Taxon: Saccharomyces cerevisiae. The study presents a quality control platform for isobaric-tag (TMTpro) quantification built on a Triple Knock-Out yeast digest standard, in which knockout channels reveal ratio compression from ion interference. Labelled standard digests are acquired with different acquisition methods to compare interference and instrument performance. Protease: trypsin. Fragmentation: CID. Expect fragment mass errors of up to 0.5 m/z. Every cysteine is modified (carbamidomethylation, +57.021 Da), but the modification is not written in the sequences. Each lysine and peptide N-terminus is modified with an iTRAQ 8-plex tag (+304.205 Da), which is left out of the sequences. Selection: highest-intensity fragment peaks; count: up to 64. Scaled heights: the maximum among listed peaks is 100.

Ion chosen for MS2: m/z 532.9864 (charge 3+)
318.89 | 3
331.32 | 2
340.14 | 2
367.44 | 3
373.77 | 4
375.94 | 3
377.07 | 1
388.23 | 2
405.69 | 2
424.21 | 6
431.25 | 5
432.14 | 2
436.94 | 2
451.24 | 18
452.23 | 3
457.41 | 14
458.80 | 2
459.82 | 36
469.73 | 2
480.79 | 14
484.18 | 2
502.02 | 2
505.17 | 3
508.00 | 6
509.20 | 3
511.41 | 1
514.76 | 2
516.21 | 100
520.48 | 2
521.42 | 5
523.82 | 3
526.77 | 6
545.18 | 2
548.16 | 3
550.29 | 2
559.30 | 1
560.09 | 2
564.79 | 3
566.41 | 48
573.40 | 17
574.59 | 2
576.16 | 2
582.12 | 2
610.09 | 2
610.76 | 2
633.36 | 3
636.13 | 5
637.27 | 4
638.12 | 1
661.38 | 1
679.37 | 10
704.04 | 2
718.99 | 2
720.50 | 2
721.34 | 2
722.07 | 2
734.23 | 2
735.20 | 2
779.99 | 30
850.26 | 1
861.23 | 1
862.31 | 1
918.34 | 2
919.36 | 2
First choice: ETAQLAIDK 99%
PTMs: only the fixed ones
Elemental formula: C56[13C]14H121N17[15N]2O22
Calculated monoisotopic mass: 1595.9344 Da
Precursor mass error: +1.9 ppm
Bond coverage: 4 of 8
From protein: ARS-binding factor 1 (ABF1, P14164)
Precursor neutral mass: 1595.937 Da
Order not fixed by the main ion series: E1-L5
Fragment ions: 375.94 is y4^2, 451.24 is y1, 452.23 is y1 iso1, 459.82 is b6^2, 516.21 is b7^2, 566.41 is y2, 573.40 is y8-18^2, 679.37 is y3